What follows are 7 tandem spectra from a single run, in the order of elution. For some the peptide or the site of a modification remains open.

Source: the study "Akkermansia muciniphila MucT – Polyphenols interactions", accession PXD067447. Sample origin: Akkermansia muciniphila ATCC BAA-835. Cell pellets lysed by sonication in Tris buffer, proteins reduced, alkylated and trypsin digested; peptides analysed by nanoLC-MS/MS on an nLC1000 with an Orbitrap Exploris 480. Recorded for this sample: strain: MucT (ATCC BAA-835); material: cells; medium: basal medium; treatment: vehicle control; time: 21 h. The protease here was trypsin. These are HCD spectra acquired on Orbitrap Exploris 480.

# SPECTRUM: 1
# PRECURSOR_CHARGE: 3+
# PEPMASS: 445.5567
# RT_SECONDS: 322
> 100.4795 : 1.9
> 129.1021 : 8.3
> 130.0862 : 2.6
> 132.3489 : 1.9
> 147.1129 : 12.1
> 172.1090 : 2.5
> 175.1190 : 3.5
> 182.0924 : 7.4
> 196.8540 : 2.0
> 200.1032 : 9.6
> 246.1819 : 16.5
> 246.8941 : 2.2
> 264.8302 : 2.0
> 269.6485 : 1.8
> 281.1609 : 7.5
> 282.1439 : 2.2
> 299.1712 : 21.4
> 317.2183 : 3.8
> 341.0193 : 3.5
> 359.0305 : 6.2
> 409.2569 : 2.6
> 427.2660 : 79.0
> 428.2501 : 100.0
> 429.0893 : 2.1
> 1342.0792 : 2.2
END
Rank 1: no peptide assigned

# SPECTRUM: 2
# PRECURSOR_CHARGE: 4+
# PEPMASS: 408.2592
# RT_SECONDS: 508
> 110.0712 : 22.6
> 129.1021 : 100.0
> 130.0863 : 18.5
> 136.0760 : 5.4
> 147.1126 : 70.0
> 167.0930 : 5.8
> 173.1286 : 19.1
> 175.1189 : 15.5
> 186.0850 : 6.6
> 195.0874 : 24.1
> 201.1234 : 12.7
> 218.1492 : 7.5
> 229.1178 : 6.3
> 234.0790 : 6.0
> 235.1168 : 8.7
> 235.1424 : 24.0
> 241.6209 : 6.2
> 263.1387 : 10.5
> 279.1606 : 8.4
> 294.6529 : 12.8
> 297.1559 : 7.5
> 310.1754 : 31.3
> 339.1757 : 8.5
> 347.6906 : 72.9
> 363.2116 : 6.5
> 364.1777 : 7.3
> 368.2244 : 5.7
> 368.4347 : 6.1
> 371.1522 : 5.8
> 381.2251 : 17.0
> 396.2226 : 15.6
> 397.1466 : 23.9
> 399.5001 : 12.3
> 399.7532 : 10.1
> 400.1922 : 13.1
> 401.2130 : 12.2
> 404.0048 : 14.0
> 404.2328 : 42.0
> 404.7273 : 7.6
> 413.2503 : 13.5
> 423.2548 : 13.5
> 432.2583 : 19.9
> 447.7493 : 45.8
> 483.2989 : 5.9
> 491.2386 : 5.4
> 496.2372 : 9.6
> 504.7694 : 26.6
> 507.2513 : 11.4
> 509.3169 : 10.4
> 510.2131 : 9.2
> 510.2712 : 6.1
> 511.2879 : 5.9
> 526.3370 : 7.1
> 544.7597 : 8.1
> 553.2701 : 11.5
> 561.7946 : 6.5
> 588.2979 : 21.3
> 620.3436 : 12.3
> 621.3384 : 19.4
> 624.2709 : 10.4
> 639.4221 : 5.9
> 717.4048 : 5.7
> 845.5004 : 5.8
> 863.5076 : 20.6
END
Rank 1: no confident match

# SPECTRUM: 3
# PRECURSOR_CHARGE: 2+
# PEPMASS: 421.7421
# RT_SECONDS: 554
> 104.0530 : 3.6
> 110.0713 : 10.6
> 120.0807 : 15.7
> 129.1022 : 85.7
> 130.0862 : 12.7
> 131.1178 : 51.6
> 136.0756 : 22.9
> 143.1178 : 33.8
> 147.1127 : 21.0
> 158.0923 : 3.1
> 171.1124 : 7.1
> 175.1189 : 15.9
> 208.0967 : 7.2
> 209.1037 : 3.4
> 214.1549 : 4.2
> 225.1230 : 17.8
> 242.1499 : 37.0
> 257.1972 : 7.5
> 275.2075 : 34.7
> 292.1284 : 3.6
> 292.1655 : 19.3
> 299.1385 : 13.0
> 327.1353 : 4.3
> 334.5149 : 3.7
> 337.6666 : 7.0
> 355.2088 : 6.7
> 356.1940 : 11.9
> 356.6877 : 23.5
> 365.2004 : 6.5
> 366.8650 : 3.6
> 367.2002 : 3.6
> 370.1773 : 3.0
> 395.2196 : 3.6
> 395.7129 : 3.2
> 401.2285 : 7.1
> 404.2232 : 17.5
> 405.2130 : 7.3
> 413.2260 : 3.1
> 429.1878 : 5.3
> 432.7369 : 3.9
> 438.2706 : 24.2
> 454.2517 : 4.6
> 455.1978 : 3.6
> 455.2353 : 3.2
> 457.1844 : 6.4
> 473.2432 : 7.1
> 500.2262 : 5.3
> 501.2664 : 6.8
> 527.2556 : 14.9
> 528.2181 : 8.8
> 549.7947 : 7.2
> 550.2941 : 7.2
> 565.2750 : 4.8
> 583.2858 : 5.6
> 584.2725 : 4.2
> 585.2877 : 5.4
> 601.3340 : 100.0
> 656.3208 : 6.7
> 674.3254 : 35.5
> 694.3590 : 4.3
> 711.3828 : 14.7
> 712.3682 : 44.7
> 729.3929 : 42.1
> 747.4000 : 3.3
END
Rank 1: unassigned

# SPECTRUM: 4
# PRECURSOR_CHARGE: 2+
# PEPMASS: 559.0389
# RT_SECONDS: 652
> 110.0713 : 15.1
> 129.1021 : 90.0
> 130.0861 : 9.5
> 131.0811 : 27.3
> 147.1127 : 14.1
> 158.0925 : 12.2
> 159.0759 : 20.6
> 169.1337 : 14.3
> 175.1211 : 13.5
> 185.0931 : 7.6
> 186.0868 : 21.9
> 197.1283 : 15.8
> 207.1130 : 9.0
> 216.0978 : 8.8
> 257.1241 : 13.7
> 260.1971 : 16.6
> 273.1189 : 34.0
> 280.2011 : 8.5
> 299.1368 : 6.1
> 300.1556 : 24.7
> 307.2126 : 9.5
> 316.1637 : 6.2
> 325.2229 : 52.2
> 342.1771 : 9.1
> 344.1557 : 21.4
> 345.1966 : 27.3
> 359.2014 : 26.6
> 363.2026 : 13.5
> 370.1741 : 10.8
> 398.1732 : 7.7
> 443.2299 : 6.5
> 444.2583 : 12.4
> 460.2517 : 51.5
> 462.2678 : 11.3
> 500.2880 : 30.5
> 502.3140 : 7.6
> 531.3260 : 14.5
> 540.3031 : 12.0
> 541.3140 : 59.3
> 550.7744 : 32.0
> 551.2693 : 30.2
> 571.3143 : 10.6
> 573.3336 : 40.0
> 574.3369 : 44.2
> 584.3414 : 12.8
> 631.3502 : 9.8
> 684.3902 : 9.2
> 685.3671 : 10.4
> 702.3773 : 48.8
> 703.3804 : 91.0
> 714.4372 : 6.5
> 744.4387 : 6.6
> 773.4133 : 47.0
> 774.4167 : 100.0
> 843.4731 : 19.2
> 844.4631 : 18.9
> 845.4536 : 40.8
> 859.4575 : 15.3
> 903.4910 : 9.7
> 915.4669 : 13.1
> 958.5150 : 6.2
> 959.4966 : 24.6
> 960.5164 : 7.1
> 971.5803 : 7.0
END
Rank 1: no peptide assigned
Several fragments fit a peptide of similar m/z: SANAAEITPSR [z=2] - b2 159.0759, b3 273.1189, b4 344.1557, y3 359.2014, y4 460.2517, y5 573.3336, y6 702.3773, y7 773.4133

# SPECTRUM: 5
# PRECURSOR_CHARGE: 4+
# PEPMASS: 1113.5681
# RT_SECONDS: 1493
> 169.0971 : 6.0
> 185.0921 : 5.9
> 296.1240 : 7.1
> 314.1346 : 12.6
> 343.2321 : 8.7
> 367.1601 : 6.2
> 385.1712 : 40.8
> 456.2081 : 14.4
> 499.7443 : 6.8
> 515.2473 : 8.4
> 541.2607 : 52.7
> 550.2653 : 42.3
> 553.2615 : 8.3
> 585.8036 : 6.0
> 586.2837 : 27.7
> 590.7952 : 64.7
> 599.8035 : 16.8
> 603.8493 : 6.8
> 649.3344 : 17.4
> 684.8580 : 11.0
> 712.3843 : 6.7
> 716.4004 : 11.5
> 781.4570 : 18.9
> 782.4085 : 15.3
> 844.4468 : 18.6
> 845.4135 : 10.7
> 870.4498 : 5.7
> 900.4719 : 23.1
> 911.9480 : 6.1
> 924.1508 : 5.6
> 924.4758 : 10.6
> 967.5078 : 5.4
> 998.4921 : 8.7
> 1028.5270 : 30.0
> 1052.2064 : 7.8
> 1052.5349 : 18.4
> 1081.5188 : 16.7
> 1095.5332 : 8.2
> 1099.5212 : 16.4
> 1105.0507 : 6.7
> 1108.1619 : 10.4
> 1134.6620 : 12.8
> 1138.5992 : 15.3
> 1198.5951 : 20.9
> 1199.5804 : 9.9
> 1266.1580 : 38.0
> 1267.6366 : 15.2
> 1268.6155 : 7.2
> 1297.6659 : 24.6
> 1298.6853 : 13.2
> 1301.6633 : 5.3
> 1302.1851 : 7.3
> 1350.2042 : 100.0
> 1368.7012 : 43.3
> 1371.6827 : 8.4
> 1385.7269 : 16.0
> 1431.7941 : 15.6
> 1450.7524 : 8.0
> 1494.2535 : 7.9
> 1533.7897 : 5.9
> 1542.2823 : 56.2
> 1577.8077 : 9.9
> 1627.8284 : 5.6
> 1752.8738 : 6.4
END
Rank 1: unassigned

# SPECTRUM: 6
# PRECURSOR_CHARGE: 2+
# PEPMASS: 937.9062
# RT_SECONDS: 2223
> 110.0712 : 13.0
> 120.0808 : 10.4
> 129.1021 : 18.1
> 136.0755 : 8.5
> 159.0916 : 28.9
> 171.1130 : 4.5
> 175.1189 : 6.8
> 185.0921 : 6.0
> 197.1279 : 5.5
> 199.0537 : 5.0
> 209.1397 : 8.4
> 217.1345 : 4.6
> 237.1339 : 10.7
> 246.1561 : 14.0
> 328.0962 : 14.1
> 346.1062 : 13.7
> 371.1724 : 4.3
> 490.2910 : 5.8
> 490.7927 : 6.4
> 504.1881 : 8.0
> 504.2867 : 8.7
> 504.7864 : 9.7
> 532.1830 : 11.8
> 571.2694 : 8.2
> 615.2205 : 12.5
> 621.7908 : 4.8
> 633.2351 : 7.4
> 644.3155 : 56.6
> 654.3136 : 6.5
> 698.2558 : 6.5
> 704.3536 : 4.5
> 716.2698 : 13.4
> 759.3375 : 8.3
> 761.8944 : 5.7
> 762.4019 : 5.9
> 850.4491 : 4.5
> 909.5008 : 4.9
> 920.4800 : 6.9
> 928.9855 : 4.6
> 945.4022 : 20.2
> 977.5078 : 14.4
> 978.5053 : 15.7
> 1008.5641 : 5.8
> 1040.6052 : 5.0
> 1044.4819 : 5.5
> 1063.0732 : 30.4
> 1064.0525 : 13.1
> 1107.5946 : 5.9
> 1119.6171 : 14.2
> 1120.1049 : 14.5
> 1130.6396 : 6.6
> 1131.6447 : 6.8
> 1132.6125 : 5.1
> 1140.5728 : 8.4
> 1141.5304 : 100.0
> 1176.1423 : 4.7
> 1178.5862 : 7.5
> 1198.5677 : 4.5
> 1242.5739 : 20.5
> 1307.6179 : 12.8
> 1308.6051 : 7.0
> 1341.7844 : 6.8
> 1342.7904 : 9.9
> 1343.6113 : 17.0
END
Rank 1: unknown

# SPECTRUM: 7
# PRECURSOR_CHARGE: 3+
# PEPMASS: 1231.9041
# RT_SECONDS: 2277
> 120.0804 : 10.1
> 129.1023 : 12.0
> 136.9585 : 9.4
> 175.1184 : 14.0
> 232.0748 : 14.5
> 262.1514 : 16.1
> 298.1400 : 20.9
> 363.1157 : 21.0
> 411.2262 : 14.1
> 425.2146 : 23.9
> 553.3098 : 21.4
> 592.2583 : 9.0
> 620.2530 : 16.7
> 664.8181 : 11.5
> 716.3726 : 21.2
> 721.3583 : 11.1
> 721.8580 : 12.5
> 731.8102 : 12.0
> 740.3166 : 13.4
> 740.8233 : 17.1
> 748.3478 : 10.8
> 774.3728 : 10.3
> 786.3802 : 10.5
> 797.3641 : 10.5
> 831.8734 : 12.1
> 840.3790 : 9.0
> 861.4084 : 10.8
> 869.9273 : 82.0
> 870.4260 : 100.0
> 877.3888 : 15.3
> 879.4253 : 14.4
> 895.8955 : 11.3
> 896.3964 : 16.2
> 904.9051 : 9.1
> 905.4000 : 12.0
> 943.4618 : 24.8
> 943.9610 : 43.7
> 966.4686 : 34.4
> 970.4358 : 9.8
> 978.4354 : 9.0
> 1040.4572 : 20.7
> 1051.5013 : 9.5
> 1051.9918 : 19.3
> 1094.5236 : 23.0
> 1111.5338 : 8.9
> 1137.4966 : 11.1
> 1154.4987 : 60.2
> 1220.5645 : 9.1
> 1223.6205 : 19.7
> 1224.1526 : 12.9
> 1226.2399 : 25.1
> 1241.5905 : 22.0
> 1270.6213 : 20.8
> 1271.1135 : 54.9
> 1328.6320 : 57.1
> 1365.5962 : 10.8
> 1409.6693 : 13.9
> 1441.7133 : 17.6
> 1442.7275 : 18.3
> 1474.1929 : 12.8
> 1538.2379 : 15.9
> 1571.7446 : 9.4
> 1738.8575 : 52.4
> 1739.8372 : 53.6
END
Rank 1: unassigned